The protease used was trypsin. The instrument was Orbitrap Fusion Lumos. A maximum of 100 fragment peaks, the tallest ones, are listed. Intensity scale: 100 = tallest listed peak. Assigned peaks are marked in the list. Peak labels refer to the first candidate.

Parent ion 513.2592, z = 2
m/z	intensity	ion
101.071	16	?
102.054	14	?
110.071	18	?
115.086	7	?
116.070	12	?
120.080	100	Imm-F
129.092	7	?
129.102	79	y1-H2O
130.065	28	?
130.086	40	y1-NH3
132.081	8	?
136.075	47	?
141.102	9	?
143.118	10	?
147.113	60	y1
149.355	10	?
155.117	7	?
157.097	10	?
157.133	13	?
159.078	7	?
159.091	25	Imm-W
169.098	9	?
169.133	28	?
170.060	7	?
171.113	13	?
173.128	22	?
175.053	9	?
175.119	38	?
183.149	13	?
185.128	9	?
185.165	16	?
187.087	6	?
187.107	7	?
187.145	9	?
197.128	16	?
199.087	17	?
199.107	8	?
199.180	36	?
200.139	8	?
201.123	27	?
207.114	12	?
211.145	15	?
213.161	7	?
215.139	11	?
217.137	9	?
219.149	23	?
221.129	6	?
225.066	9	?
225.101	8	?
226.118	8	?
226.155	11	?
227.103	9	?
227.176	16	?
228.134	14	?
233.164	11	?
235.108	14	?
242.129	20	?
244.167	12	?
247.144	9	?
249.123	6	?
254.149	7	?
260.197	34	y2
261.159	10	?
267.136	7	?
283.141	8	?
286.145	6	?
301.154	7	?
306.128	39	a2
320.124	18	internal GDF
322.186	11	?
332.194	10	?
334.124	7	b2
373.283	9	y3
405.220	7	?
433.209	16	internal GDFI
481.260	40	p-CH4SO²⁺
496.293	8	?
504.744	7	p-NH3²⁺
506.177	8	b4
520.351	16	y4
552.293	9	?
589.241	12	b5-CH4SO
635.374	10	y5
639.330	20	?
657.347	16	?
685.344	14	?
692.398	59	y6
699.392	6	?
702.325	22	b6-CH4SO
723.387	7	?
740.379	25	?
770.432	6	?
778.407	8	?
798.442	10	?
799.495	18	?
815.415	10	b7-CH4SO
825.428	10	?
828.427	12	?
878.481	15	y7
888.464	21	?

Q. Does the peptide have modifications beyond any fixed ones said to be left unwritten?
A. Yes. Modification list: oxidation on M1.

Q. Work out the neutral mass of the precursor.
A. Computed: 1024.504 Da. Method: (m/z − 1.00728) × 2.

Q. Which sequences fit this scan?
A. M(+15.99)WGDFIIK
Conf.: 0.99

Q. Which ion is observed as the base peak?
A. The signal at m/z 120.080 is annotated Imm-F: the immonium ion of phenylalanine.

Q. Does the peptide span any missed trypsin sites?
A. Missed sites: 0.

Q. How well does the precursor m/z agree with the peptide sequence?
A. Calc. m/z 513.2599, error -1.3 ppm.